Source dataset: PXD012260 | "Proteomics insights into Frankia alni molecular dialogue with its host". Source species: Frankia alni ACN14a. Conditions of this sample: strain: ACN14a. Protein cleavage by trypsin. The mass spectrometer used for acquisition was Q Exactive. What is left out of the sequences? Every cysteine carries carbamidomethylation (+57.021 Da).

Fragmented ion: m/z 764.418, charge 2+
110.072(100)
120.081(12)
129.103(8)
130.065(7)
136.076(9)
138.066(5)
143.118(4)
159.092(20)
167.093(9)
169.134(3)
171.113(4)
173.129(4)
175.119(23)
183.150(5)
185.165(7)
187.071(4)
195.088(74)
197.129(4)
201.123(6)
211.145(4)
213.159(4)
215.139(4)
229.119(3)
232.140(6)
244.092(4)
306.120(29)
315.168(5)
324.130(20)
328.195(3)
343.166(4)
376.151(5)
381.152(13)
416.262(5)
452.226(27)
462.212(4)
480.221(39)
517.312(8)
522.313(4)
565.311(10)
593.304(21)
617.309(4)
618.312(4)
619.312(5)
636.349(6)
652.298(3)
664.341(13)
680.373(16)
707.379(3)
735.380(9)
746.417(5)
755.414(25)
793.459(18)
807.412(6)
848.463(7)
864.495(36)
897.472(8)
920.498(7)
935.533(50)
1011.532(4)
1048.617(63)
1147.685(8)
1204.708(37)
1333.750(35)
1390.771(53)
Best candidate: HGEGVLAALYTALGR
Estimated probability: 99%
Other candidates: none
Elemental formula: C68H110N20O20
Explained intensity: 85%
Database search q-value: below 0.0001
From protein: DSBA-like thioredoxin domain-containing protein (FRAAL1861, Q0RPM0)
Observed mass: 1526.821 Da
Residues the ladder does not order: A12-L13
Marked peaks:
110.072(100) [imm H]
120.081(12) [?]
129.103(8) [?]
130.065(7) [?]
136.076(9) [imm Y]
138.066(5) [?]
143.118(4) [int(LG-CO)]
159.092(20) [?]
167.093(9) [a(2)]
169.134(3) [?]
171.113(4) [int(LG)]
173.129(4) [?]
175.119(23) [y(1)]
183.150(5) [?]
185.165(7) [int(VL-CO)]
187.071(4) [int(GE)]
195.088(74) [b(2)]
197.129(4) [?]
201.123(6) [?]
211.145(4) [?]
213.159(4) [int(VL)]
215.139(4) [?]
229.119(3) [?]
232.140(6) [y(2)]
244.092(4) [int(GEG)]
306.120(29) [b(3)-H2O]
315.168(5) [?]
324.130(20) [b(3)]
328.195(3) [y(3)-NH3]
343.166(4) [?]
376.151(5) [?]
381.152(13) [b(4)]
416.262(5) [y(4)]
452.226(27) [a(5)]
462.212(4) [b(5)-H2O]
480.221(39) [b(5)]
517.312(8) [y(5)]
522.313(4) [?]
565.311(10) [a(6)]
593.304(21) [b(6)]
617.309(4) [?]
618.312(4) [?]
619.312(5) [?]
636.349(6) [a(7)]
652.298(3) [?]
664.341(13) [b(7)]
680.373(16) [y(6)]
707.379(3) [?]
735.380(9) [b(8)]
746.417(5) [?]
755.414(25) [parent-H2O++]
793.459(18) [y(7)]
807.412(6) [?]
848.463(7) [b(9)]
864.495(36) [y(8)]
897.472(8) [?]
920.498(7) [?]
935.533(50) [y(9)]
1011.532(4) [b(10)]
1048.617(63) [y(10)]
1147.685(8) [y(11)]
1204.708(37) [y(12)]
1333.750(35) [y(13)]
1390.771(53) [y(14)]